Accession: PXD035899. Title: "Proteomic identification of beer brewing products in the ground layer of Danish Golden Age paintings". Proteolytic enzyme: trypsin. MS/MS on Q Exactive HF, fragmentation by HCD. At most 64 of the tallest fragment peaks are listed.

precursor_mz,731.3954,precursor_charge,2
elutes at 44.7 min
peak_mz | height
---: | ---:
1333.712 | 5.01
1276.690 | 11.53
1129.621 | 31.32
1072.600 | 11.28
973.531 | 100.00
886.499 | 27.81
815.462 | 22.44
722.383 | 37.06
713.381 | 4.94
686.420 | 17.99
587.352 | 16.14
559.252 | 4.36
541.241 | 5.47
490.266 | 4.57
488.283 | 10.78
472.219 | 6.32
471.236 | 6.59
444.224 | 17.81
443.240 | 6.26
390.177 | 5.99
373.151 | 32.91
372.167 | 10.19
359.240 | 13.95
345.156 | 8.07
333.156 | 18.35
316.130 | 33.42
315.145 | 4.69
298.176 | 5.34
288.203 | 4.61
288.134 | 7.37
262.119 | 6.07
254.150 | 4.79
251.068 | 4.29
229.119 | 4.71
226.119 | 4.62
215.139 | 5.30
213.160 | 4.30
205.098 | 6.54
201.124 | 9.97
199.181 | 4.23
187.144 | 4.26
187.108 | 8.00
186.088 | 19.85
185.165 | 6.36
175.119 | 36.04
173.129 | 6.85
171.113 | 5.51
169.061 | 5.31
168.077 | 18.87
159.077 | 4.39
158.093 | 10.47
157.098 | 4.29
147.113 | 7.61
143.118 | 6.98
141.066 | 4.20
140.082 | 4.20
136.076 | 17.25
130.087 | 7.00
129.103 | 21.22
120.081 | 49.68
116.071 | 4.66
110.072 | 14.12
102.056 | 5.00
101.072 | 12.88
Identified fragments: y1 +R at 175.119, y2 +I at 288.203, y3 +A at 359.240, y4 +E at 488.283, y5 +V at 587.352, y6 +V at 686.420, y7 +E at 815.462, y8 +A at 886.499, y9 +S at 973.531, y10 +V at 1072.600, y11 +G at 1129.621, y12 +F at 1276.690, y13 +G at 1333.712, b2 +QG at 186.088, b3 +F at 333.156, b4 +G at 390.177, b2-18 at 168.077, b2-17 at 169.061, b3-18 at 315.145, b3-17 at 316.130, b4-18 at 372.167, b4-17 at 373.151, b5-18 at 471.236, b5-17 at 472.219, b6-17 at 559.252, a1 at 101.072, a2 at 158.093, prec-18^2+ at 722.383, int(GV-28) at 129.103, int(SA-18) at 141.066, int(GV) at 157.098, int(SA) at 159.077, int(VS) at 187.108, int(EV-28) at 201.124, int(GF) at 205.098, int(EV) at 229.119, int(GFG) at 262.119, imm(E) at 102.056, imm(F) at 120.081
Best candidate: QGFGVSAEVVEAIR
Estimated probability: 0.99
Error: +9.5 ppm
Share of listed intensity explained: 79%
Observed mass: 1460.776 Da
Order taken from the database: none